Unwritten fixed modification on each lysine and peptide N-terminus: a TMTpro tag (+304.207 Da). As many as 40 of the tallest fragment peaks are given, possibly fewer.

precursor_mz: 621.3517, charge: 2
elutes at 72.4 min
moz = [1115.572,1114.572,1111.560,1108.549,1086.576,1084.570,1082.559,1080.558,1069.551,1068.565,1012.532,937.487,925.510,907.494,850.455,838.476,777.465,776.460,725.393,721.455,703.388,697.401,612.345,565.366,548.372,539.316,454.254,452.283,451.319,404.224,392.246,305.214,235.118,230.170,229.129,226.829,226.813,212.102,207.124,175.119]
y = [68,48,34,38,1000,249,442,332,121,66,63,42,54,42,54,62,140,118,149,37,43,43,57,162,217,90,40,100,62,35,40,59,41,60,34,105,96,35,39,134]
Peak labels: [(175.119, "y1"), (229.129, "y2-NH3"), (305.214, "cleaved tag"), (392.246, "b1"), (404.224, "y4"), (539.316, "b2"), (612.345, "parent-H2O^2+"), (697.401, "a3"), (703.388, "y6"), (725.393, "b3"), (838.476, "b4"), (850.455, "y7"), (907.494, "b5-H2O"), (925.510, "b5")]
First choice: SFWLSAAR, 0.99
PTMs: only the fixed ones
Formula: C52[13C]7H89N13[15N]2O14
Theoretical neutral mass: 1240.6889 Da
Error: -0.0 ppm
Intensity explained: 19%
Bond coverage: 6 of 7
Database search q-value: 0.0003
Measured neutral mass: 1240.689 Da

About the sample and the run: Enzyme: trypsin. Instrument = Orbitrap Fusion Lumos.